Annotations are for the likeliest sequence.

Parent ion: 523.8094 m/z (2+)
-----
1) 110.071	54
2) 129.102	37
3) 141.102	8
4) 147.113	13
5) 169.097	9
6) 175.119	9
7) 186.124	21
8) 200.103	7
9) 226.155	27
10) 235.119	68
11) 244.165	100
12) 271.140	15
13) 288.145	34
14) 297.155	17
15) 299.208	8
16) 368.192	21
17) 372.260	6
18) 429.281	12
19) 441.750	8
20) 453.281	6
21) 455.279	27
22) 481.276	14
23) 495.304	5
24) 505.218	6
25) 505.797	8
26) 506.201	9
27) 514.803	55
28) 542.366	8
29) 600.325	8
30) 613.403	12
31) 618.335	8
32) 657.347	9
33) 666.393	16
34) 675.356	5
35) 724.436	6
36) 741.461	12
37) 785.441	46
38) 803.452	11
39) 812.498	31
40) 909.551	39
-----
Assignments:
y2+	244.165
b2+	235.119
prec-H2O++	514.803
imm(H)	110.071
b8-H2O+	785.441
y9+	909.551
y1-H2O+	129.102
b3-H2O+	288.145
y8+	812.498
y9++	455.279
y2-H2O+	226.155
int PAQA	368.192
int GK	186.124
int PAQ	297.155
int AQA	271.140
int PAQAL	481.276
y1+	147.113
y6+	613.403
y7+	741.461
y4+	429.281
b8+	803.452
b7-H2O+	657.347
int PA	169.097
int LGK	299.208
y5+	542.366
b6-H2O+	600.325
int PA-CO	141.102
b9-H2O++	441.750
b6+	618.335
int AQ	200.103
y3+	372.260
y7-NH3+	724.436
b7+	675.356
Best match: HPAQALGKPK (prob. 99%)
Chemical formula: C47H79N15O12
Precursor mass error: +0.9 ppm
Measured neutral mass: 1045.604 Da

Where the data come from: The biological source of the sample is Homo sapiens. The sample: clinical group: histologically normal; time: adult; material: ovary; extract: SDS-PAGE gel protein fractionation; method: gel fractionation, LTQ Orbitrap Elite; fraction: 05. Cleavage enzyme: trypsin. Note that fragmentation was by HCD.